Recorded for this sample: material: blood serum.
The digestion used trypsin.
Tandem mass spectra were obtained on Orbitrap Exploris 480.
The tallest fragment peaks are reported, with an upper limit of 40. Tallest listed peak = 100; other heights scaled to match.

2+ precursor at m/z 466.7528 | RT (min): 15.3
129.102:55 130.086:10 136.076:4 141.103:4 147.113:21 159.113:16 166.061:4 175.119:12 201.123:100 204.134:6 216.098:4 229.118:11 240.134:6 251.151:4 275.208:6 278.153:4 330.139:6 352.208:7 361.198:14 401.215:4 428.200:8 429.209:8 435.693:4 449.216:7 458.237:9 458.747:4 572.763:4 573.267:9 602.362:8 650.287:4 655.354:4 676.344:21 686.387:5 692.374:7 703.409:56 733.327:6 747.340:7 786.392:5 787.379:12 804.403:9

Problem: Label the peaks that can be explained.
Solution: 147.113: y1 | 278.153: y2 | 449.216: y4 | 676.344: y7 | 804.403: y8 | 655.354: b7 | 786.392: b8 | 129.102: y1-H2O | 130.086: y1-NH3 | 787.379: y8-NH3 | 240.134: b2-NH3 | 458.237: precursor-NH3^2

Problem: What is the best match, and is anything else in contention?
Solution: KQGGLGNMK - 0.99